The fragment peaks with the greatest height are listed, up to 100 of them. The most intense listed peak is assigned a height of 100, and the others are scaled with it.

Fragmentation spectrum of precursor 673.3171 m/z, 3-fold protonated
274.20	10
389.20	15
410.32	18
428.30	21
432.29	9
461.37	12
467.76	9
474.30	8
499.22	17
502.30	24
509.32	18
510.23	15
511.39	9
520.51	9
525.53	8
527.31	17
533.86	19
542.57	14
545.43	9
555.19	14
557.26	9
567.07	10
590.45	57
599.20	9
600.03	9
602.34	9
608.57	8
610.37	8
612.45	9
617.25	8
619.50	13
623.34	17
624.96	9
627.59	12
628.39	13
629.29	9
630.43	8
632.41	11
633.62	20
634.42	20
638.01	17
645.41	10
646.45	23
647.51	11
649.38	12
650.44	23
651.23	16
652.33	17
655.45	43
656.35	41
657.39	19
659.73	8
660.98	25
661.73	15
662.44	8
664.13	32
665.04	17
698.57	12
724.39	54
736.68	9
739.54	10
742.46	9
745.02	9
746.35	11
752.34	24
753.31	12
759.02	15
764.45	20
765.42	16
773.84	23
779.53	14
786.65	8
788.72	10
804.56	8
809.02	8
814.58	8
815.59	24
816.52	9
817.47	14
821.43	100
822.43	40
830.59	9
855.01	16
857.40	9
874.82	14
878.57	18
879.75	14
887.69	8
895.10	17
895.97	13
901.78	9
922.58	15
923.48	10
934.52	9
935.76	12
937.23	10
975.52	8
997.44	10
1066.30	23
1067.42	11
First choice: MSQYLENMSIGDFIDVR
Posterior probability: 99%
Other contenders: none
Mods: none
Calculated monoisotopic mass: 2016.9285 Da
Backbone bonds with an ion: 11 of 16
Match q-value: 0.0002
Residues whose order the peaks leave open: M1-L5, N7-M8
What each peak is:
| m/z | ion |
|---|---|
| 274.20 | y2 |
| 389.20 | y3 |
| 467.76 | y8(2+) |
| 499.22 | b8(2+) |
| 502.30 | y4 |
| 590.45 | b10-H2O(2+) |
| 623.34 | b5 |
| 649.38 | y5 |
| 698.57 | y12(2+) |
| 724.39 | a6 |
| 752.34 | b6 |
| 753.31 | b6 iso1 |
| 759.02 | b13(2+) |
| 764.45 | y6 |
| 815.59 | b14(2+) |
| 821.43 | y7 |
| 822.43 | y7 iso1 |
| 922.58 | b16(2+) |
| 934.52 | y8 |
| 997.44 | b8 |

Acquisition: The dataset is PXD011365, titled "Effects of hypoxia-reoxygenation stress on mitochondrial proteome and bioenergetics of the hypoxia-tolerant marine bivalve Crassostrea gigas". The sample was taken from Magallana gigas. Conditions of this sample: material: gill mitochondria; extract: phosphoprotein-enriched mitochondrial proteins. The sample was digested using trypsin. MS2 resolution: low (0.5 m/z tolerance).